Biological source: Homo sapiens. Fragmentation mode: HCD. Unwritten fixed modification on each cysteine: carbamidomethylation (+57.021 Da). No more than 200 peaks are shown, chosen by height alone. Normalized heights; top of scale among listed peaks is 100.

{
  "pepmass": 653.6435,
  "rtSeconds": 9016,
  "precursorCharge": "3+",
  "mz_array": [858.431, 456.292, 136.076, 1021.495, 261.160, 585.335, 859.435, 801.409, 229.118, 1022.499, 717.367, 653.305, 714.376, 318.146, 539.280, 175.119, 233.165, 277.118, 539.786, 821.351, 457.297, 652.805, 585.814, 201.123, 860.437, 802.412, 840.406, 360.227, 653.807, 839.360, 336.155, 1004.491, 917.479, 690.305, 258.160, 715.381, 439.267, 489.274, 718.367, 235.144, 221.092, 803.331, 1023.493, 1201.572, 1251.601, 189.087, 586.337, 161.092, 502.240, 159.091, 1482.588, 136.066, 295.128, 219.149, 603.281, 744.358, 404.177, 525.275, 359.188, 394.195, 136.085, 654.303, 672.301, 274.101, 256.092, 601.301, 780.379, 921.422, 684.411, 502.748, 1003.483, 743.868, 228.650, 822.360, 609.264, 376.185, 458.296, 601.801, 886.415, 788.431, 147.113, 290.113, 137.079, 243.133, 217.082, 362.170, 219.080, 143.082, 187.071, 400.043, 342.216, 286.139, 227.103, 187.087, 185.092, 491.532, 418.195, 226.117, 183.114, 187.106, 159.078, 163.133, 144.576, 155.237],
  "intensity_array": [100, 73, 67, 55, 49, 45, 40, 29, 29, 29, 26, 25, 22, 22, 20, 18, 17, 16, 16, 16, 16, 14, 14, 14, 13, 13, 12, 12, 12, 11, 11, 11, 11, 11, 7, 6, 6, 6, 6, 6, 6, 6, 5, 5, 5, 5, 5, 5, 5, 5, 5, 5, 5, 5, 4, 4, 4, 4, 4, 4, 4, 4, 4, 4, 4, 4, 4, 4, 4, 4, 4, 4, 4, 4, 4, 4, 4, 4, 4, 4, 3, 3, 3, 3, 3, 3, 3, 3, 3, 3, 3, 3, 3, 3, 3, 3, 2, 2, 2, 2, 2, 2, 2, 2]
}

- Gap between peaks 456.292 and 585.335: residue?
  Gap 129.043: glutamate (E), residue mass 129.043.

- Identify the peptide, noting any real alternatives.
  {"TSFVDASMVYGSEEPLAR": "99%"}

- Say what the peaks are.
  136.076	Imm-Y
137.079	Imm-Y+i
159.078	internal AS
161.092	a2
175.119	y1
187.071	internal DA
189.087	b2
217.082	internal SE
219.080	internal SM
221.092	internal YG
227.103	internal EP
228.650	y4(2+)
256.092	internal DAS-H2O
274.101	internal DAS
286.139	internal VDA
318.146	b3-H2O
336.155	b3
342.216	y3-NH3
362.170	internal FVD
439.267	y4-NH3
456.292	y4
457.297	y4+i
585.335	y5
586.337	y5+i
603.281	b6-H2O
690.305	b7-H2O
714.376	y6
715.381	y6+i
801.409	y7
802.412	y7+i
821.351	b8-H2O
822.360	b8-H2O+i
839.360	b8
858.431	y8
859.435	y8+i
860.437	y8+2i
1003.483	y9-H2O
1021.495	y9
1022.499	y9+i
1023.493	y9+2i
1251.601	y11